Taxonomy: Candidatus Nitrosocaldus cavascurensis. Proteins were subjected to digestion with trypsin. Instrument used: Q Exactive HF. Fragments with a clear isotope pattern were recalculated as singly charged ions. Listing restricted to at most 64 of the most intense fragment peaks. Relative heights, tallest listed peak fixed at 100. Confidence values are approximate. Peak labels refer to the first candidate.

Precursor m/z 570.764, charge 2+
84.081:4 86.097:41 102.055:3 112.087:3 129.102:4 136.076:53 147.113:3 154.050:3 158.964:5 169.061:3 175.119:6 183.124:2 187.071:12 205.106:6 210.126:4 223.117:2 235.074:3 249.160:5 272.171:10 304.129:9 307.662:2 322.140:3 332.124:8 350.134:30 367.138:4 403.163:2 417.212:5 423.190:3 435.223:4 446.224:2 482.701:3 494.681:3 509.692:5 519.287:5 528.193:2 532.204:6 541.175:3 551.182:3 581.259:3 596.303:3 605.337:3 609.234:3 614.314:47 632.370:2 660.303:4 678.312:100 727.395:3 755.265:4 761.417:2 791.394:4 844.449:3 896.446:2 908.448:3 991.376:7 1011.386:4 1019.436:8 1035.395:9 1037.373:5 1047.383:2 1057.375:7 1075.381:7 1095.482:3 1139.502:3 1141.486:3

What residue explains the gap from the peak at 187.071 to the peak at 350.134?
With a residue mass of 163.063, tyrosine (Y) matches the gap of 163.063.

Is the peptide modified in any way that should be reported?
Yes. Modification entry: oxidation on M8.

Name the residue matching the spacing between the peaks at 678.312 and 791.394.
A residue mass of 113.084, that of leucine or isoleucine (L/I), matches the observed gap of 113.082.

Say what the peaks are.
{"147.113": "y1", "423.190": "y3", "581.259": "y5", "678.312": "y6", "791.394": "y7", "187.071": "b2", "350.134": "b3", "129.102": "y1-H2O", "446.224": "y4-CH4SO", "614.314": "y6-CH4SO", "660.303": "y6-H2O", "727.395": "y7-CH4SO", "169.061": "b2-H2O", "332.124": "b3-H2O", "102.055": "a1", "322.140": "a3", "235.074": "internal SM(ox)", "403.163": "internal PASM(ox)", "532.204": "internal PASM(ox)E", "84.081": "imm(K-NH3)", "86.097": "imm(L/I)", "136.076": "imm(Y)"}

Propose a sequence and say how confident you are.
{"EGYIPASM(ox)EK": "confident"}

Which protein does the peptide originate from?
A-type ATP synthase subunit I (NCAV_0070, A0A2K5ANQ4), residues 291 to 300.

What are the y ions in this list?
y1, y3, y5, y6 and y7.

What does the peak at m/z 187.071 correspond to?
At m/z 187.071 the ion is b2, which denotes the first 2 residues (EG), charge 1+.

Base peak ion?
The identity of the m/z 678.312 peak is y6: the last 6 residues (PASMEK), charge 1+.